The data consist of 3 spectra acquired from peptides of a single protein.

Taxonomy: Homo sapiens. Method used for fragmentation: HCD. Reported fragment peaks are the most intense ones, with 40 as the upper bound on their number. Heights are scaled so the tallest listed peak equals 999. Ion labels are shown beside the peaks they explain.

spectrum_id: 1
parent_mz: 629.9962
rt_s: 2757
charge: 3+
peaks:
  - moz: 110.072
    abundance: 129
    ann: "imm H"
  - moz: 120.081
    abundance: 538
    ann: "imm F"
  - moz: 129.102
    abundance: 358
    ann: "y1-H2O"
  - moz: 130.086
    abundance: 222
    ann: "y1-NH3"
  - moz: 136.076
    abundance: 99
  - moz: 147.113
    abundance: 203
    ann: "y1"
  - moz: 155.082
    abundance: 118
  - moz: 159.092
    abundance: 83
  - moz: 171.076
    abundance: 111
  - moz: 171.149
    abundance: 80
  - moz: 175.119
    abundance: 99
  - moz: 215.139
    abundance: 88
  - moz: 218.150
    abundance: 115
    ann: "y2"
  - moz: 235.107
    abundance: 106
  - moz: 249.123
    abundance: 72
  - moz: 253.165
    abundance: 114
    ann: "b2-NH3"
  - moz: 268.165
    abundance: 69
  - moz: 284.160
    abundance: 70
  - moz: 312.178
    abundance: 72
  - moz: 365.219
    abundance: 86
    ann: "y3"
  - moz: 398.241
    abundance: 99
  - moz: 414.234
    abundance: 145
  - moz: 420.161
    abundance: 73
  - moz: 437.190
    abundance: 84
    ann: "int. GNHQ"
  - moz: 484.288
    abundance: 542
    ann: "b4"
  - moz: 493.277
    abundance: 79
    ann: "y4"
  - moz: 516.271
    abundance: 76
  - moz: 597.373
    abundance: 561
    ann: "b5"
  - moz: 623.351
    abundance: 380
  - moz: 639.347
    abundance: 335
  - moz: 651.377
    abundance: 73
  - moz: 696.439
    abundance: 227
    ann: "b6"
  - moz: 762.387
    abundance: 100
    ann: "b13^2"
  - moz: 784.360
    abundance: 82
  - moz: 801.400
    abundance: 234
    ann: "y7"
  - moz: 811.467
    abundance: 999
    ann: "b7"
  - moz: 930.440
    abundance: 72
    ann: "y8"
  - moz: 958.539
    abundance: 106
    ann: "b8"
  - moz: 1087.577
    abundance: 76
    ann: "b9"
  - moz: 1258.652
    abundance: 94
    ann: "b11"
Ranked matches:
  LRVDLVDFEGNHQFAK (high, 99%)

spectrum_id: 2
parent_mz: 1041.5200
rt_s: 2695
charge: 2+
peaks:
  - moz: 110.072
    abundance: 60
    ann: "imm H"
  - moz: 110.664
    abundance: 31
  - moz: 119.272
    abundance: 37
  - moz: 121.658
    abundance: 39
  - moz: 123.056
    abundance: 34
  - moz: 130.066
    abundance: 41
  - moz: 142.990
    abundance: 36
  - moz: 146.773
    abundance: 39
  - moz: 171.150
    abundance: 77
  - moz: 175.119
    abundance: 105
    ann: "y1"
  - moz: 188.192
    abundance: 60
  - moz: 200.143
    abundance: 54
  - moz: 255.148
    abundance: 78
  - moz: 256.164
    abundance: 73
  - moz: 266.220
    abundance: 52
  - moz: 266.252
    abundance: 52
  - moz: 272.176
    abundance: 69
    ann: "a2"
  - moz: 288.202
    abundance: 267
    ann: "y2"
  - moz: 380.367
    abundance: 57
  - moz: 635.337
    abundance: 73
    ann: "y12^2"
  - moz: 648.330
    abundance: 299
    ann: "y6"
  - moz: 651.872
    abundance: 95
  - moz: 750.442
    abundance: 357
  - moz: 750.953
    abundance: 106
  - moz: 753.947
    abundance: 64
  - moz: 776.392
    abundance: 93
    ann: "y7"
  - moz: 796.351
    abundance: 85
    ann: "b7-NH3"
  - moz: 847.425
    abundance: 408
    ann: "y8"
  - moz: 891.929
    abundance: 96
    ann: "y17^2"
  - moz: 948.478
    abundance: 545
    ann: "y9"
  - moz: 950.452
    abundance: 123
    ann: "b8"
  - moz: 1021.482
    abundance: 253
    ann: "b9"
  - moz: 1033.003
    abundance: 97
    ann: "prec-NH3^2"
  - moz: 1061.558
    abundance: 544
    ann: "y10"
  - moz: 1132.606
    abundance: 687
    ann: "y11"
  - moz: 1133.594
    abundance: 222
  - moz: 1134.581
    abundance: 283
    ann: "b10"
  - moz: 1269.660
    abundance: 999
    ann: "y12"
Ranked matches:
  WLGNDNIHALTAQGSSELR (high, 99%)

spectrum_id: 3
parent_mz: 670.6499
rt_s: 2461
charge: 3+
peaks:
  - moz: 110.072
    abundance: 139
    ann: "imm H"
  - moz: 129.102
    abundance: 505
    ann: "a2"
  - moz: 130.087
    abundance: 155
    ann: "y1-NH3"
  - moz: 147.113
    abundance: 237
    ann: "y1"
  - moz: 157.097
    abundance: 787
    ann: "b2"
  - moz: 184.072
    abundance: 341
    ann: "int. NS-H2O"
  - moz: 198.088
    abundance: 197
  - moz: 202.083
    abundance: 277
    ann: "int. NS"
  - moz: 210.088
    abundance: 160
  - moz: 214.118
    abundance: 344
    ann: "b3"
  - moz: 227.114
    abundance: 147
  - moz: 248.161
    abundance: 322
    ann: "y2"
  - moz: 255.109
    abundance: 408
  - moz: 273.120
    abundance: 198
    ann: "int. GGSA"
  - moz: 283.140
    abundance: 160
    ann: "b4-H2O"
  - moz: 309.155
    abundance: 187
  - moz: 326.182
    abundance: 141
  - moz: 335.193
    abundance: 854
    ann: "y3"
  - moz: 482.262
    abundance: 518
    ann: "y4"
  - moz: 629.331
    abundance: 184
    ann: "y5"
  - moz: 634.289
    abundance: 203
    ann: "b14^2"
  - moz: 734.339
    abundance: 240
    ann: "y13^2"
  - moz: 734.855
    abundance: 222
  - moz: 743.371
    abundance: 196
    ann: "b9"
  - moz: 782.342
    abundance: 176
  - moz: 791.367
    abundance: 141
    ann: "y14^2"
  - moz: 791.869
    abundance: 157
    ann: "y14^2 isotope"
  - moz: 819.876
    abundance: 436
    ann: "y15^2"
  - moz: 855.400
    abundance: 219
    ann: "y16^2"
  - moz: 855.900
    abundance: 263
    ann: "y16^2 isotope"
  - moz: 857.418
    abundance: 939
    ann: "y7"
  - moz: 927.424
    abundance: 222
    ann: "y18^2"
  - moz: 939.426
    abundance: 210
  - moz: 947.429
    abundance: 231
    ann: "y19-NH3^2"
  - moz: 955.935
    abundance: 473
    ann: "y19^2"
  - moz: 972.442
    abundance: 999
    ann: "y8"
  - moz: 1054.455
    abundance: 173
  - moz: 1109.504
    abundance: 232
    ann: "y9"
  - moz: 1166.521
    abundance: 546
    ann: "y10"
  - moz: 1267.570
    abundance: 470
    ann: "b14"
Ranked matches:
  VGGSAGNSLTGHN(+0.98)NNFFSTK (fairly high, 90%)
  VGGSAGNSLTGHNN(+0.98)NFFSTK (very low, 5%)

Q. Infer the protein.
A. Ficolin-1 (FCN1, O00602).

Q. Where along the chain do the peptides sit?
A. WLGNDNIHALTAQGSSELR (187-205), LRVDLVDFEGNHQFAK (204-219), VGGSAGNSLTGHNNNFFSTK (240-259).

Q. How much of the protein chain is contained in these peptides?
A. covered=53; length=326 residues; coverage=16%